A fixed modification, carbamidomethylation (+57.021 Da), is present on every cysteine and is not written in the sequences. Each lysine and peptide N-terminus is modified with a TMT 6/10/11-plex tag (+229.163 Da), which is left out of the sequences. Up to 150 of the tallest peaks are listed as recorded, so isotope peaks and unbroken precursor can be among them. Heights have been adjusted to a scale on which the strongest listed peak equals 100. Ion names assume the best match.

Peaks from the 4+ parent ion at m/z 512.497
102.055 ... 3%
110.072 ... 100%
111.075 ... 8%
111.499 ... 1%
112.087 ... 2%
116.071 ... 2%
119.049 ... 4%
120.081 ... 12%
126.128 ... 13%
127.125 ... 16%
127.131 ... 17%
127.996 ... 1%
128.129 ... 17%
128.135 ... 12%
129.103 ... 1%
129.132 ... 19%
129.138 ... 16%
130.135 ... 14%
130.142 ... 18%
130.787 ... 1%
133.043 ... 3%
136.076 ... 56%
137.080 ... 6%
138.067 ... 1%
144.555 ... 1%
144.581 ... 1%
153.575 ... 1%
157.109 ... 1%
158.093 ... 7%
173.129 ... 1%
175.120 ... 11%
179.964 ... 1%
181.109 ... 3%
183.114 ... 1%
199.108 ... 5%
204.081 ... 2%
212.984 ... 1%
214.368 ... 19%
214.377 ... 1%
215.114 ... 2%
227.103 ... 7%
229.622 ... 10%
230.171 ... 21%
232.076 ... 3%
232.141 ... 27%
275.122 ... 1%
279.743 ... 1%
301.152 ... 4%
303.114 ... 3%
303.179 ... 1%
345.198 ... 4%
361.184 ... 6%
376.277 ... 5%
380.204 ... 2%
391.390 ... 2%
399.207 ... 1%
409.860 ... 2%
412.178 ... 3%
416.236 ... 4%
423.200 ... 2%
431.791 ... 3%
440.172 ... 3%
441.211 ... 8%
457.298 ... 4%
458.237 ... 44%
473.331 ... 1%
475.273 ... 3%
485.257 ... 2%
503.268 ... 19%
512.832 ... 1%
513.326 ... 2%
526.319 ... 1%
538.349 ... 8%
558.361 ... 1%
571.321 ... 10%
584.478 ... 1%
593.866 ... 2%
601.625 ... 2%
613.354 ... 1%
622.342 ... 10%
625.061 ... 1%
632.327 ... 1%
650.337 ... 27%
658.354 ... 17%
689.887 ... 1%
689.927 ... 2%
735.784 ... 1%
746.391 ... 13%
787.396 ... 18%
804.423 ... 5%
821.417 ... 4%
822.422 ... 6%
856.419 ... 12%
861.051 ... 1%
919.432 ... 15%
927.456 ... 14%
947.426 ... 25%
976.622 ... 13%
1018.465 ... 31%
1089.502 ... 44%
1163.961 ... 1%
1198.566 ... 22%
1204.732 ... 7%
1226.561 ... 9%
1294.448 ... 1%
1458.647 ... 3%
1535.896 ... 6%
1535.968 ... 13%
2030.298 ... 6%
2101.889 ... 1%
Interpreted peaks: imm(E) 102.055; imm(H) 110.072; imm(H)+i 111.075; imm(R-NH3) 112.087; imm(F) 120.081; reporter 126.128; reporter 127.125; reporter 127.131; reporter 128.129; reporter 128.135; reporter 129.132; reporter 129.138; reporter 130.135; reporter 130.142; imm(C(cam)) 133.043; imm(Y) 136.076; imm(Y)+i 137.080; y1-H2O 157.109; y1-NH3 158.093; y1 175.120; PE-CO internal 199.108; CA-CO internal 204.081; y2-NH3 215.114; PE internal 227.103; y4(2+) 229.622; cleaved tag 230.171; CA internal 232.076; y2 232.141; CAA internal 303.114; b1 345.198; y3 361.184; b2 416.236; HCAA internal 440.172; y4-NH3 441.211; y4 458.237; a3 475.273; b3-H2O 485.257; b3 503.268; y5 571.321; a4 622.342; b4-H2O 632.327; b4 650.337; y6 658.354; b5 787.396; y7 821.417; a6 919.432; b6 947.426; b7 1018.465; b8 1089.502; a9 1198.566; b9 1226.561; b11-H2O 1458.647
Top candidate: DASFHCAAHYSLPEGR, 99%
Mods: only the fixed ones; Elemental formula: C86[13C]4H132N25[15N]O27S; Calculated mass: 2045.9580 Da; Explained intensity: 79%; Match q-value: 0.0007; Protein: Basal cell adhesion molecule (BCAM, P50895); Residues: 232-247

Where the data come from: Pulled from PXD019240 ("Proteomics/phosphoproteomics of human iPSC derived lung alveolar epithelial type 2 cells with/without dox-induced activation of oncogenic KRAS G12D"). Sample organism: Homo sapiens. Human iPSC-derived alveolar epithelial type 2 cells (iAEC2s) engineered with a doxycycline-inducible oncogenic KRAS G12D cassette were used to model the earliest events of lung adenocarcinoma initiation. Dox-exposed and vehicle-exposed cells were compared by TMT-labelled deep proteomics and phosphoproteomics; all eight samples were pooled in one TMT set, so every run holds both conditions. Sample details: strain: iPSC line with NKX2-1 GFP and SFTPC tdTomato reporters; material: iPSC-derived alveolar epithelial type 2 cells; genotype: doxycycline-inducible KRAS G12D in AAVS1; extract: whole proteome; tmt mix: doxycycline vs vehicle. The sample was digested using trypsin. The experiment used Q Exactive HF-X as its mass spectrometer. Fragment m/z values are singly charged equivalents where a charge could be assigned, and as recorded otherwise.